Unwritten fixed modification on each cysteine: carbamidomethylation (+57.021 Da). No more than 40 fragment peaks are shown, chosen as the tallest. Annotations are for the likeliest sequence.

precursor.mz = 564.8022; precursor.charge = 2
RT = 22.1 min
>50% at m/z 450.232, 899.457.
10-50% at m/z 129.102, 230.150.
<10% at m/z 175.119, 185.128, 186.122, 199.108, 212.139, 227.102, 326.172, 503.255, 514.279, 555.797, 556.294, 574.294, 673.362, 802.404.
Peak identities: 175.119 is y1, 503.255 is y4, 574.294 is y5, 673.362 is y6, 802.404 is y7, 899.457 is y8, 450.232 is y8^2, 514.279 is y9^2, 230.150 is b2, 212.139 is b2-18, 555.797 is parent-18^2, 556.294 is parent-17^2, 199.108 is internal-PE-28, 227.102 is internal-PE, 326.172 is internal-PEV
Best candidate: TKPEVAAQER (99%)
Mods: none | Molecular formula: C47H81N15O17 | Monoisotopic mass: 1127.5935 Da | Mass error: -3.2 ppm | Explained intensity: 86% | Bonds covered: 7 of 9 | Observed mass: 1127.590 Da | Order not fixed by the main ion series: A7-E9

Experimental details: Sample: Homo sapiens. Fragmentation technique: HCD.